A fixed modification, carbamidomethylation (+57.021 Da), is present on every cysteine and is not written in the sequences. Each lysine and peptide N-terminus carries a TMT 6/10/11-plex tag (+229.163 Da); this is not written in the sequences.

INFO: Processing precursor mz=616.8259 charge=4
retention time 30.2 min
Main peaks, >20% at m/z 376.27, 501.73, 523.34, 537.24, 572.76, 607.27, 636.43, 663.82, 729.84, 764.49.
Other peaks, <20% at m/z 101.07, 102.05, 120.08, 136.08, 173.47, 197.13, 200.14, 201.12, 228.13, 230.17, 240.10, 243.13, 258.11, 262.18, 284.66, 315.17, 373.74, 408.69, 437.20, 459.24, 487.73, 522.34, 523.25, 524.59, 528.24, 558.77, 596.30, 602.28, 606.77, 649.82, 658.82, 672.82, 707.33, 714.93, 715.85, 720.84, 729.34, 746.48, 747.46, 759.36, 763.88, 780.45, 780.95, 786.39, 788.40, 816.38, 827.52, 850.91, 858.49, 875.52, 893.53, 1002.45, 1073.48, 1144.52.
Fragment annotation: [(376.27, "y1 +K"), (523.34, "y2 +F"), (262.18, "y2²⁺"), (636.43, "y3 +L"), (764.49, "y4 +Q"), (893.53, "y5 +E"), (459.24, "b2 +ND"), (596.30, "b3 +H"), (759.36, "b4 +Y"), (816.38, "b5 +G"), (408.69, "b5²⁺"), (437.20, "b6²⁺ +G"), (1002.45, "b7 +E"), (501.73, "b7²⁺"), (1073.48, "b8 +A"), (537.24, "b8²⁺"), (1144.52, "b9 +A"), (572.76, "b9²⁺"), (672.82, "b11²⁺ +SL"), (729.84, "b12²⁺ +N"), (786.39, "b13²⁺ +L"), (850.91, "b14²⁺ +E"), (746.48, "y4-H2O"), (747.46, "y4-NH3"), (875.52, "y5-H2O"), (528.24, "b8-H2O²⁺"), (607.27, "b10-H2O²⁺"), (663.82, "b11-H2O²⁺"), (720.84, "b12-H2O²⁺"), (200.14, "int(LN-CO)"), (201.12, "int(SL)"), (228.13, "int(LN)"), (240.10, "int(EQ-H2O)"), (243.13, "int(LE)"), (258.11, "int(EQ)"), (315.17, "int(SLN)"), (101.07, "immonium Q"), (102.05, "immonium E"), (120.08, "immonium F"), (136.08, "immonium Y"), (230.17, "cleaved tag")]
Rank 1: NDHYGGEAASLNLEQLFK
Certainty: 99%
Next best: none
Modified residues: only the fixed ones
Mass error: -2.2 ppm
Share of listed intensity explained: 87%
From protein: Rab GDP dissociation inhibitor (CTHT_0029670, G0S8F2)
Location: 40-57
Protein's organism: Chaetomium thermophilum
Measured neutral mass: 2463.274 Da

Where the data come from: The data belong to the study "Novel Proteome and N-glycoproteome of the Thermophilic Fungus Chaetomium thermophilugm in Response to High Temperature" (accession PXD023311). Organism: Thermochaetoides thermophila. The sample: strain: CGMCC 3.17990; material: mycelium; medium: CCM medium; time: 3 days growth; temperature: 30, 50 and 55 °C mixed in one TMT set; fraction: 1. Proteins were proteolysed with trypsin. Spectra were recorded on Q Exactive Plus using HCD fragmentation.